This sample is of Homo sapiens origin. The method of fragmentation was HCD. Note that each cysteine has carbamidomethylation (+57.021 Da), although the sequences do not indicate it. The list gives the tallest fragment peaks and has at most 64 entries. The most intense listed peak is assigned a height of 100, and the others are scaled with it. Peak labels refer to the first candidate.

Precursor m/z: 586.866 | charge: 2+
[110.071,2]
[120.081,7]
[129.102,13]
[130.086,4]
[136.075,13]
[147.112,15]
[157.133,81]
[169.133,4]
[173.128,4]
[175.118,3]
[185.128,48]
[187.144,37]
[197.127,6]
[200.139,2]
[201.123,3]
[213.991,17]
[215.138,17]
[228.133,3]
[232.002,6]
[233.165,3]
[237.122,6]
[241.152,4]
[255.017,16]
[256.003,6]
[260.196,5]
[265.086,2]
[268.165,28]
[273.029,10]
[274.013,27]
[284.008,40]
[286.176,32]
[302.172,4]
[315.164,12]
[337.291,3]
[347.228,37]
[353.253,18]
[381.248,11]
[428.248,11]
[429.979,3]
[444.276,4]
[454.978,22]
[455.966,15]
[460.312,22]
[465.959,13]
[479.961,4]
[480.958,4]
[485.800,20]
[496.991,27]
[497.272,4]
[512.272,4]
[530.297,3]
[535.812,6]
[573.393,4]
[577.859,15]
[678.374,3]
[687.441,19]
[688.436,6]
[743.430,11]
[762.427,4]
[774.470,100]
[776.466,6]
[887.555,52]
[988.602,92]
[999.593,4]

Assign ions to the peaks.
y1-H2O+ at 129.102, y1-NH3+ at 130.086, y1+ at 147.112, a2+ at 157.133, internal LS-CO at 173.128, b2+ at 185.128, internal LT-CO at 187.144, internal LT-H2O at 197.127, internal NL-CO at 200.139, internal LS at 201.123, internal LT at 215.138, internal NL at 228.133, y2+ at 260.196, b3-H2O+ at 268.165, b3+ at 286.176, internal TLS at 302.172, internal LSN at 315.164, y3+ at 347.228, b4-H2O+ at 381.248, internal LSNL at 428.248, y8++ at 444.276, y4+ at 460.312, y9-H2O++ at 485.800, y5+ at 573.393, precursor-H2O++ at 577.859, y6+ at 687.441, y7+ at 774.470, y8+ at 887.555, y9+ at 988.602

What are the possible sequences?
ALTLSNLISLK, secure

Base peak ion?
The identity of the m/z 774.470 peak is y7+: the last 7 residues (SNLISLK), charge 1+.

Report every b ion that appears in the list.
b2 and b3.

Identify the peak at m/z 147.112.
m/z 147.112 is y1+: the last residue (K), charge 1+.

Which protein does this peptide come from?
Acetylcholine receptor subunit delta (CHRND, Q07001), residues 57 to 67.